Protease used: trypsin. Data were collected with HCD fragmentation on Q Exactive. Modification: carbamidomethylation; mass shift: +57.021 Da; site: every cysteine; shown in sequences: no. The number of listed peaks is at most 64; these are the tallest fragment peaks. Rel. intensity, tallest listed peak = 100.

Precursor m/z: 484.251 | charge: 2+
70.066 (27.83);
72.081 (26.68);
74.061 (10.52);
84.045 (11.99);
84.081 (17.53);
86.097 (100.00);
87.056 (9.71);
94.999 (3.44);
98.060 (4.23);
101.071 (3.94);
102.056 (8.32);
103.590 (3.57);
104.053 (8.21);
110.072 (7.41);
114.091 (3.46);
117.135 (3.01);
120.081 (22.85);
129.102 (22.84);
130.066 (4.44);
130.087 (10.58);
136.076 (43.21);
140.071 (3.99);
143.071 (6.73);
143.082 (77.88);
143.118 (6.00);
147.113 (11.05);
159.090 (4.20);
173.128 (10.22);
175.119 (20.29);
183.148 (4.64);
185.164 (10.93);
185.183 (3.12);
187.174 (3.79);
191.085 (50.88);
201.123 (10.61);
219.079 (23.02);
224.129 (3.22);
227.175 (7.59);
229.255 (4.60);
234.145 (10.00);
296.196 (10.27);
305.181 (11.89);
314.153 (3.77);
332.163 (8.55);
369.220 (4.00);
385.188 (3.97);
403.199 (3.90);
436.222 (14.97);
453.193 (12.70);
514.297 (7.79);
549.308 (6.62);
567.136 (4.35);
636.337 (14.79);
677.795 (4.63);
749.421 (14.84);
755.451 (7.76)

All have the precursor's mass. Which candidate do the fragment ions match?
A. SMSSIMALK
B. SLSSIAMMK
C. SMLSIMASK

Answer: C, SMLSIMASK.

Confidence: secure
Marked peaks:
147.113 y1
234.145 y2
305.181 y3
436.222 y4
549.308 y5
636.337 y6
749.421 y7
219.079 b2
332.163 b3
129.102 y1-H2O
130.087 y1-NH3
314.153 b3-H2O
191.085 a2
403.199 internal-SIMA
84.081 immonium K-NH3
86.097 immonium L/I
104.053 immonium M